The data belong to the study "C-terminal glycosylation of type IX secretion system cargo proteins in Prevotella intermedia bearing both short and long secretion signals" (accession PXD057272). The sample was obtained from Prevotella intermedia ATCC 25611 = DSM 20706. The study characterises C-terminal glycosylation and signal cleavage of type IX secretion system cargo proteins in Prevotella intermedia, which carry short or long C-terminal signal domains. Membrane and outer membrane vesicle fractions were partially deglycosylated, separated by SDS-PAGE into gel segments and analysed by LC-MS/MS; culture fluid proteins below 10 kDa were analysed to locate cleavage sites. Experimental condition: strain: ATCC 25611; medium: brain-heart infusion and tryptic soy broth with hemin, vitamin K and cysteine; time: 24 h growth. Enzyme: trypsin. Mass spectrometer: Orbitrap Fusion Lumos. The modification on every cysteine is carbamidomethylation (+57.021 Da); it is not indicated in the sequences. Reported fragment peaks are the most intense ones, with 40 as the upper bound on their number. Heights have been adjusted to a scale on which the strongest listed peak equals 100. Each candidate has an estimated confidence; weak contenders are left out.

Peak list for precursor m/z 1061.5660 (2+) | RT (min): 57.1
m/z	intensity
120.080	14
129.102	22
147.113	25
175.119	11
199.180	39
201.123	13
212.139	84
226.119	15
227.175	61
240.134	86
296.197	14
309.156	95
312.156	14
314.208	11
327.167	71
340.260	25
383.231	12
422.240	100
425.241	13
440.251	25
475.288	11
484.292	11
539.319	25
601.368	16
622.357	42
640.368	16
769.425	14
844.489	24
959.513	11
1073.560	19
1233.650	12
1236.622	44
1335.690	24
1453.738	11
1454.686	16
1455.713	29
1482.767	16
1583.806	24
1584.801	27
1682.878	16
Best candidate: (+26.02)-NVSIVTFVYNDSGVQQVVK
Confidence in the match: 90%
PTMs: an acetaldehyde adduct on the N-terminus
Monoisotopic mass: 2121.1106 Da
Mass error: +3.2 ppm
Backbone bonds with an ion: 12 of 18
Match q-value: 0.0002
Observed mass: 2121.117 Da
Assignments: y1+ at 147.11; y5+ at 601.37; y8+ at 844.49; y9+ at 959.51; y10+ at 1073.56; y11+ at 1236.62; y12+ at 1335.69; y13+ at 1482.77; y14+ at 1583.81; y15+ at 1682.88; b2+ at 240.13; b3+ at 327.17; b4+ at 440.25; b5+ at 539.32; b6+ at 640.37; y1-H2O+ at 129.10; b3-H2O+ at 309.16; b4-H2O+ at 422.24; b6-H2O+ at 622.36; b7-H2O+ at 769.43; a2+ at 212.14; int. SI at 201.12; int. IVT-H2O at 296.20; int. IVT at 314.21; immonium F at 120.08; y14+ isotope at 1584.80